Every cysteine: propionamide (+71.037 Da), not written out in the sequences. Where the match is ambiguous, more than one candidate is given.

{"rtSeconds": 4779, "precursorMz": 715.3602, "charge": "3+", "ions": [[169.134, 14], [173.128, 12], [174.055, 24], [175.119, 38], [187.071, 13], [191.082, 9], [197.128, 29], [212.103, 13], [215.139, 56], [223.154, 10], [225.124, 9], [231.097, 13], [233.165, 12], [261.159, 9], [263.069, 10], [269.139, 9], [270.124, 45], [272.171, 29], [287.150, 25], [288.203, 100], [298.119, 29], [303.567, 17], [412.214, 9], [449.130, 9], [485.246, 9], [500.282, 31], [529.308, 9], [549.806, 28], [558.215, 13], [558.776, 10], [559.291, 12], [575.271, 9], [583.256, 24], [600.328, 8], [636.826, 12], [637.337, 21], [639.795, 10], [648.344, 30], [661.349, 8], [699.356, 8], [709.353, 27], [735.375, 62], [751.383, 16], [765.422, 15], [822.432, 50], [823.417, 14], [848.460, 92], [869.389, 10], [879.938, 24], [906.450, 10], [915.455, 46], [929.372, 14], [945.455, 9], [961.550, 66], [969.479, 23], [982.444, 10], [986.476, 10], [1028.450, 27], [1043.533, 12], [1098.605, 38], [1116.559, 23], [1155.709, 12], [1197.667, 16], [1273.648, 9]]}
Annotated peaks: 175.119 (y1 +R), 648.344 (y5), 735.375 (y6 +S), 848.460 (y7 +I), 961.550 (y8 +L), 1098.605 (y9 +H), 549.806 (y9²⁺), 1197.667 (y10 +V), 822.432 (y13²⁺ +DW[Dioxidation]L), 879.938 (y14²⁺ +D), 915.455 (y15²⁺ +A), 906.450 (y15-H2O²⁺), 298.119 (b2-NH3), 929.372 (b7-H2O), 1028.450 (b8-H2O), 583.256 (b9-H2O²⁺), 639.795 (b10-H2O²⁺), 287.150 (a2), 709.353 (p-H2O³⁺), 187.071 (internal AD), 212.103 (internal PN), 449.130 (internal DDW[Dioxidation])
ID: QWADDW[Dioxidation]LVHLISPNVYR (85%)
Modified residues: dioxidation on W6
Chemical formula: C99H142N26O28
Precursor mass error: +4.7 ppm
Explained intensity: 49%
Cleavages seen: 10 of 16
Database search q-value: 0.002
Taxon: Bos taurus
Precursor neutral mass: 2143.059 Da
Residues the ladder does not order: Q1-W2, D5-L7, P13-Y16

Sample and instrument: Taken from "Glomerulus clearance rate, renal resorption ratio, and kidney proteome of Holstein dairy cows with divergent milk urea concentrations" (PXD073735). This one is from Bos taurus. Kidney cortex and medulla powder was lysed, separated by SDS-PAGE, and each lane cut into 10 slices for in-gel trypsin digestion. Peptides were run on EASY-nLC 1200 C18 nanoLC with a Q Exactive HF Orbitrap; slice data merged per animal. Conditions of this sample: strain: German Holstein; material: kidney cortex and medulla; medium: total mixed ration, 15% crude protein. Peptides were generated by digestion with trypsin. The instrument was Q Exactive HF.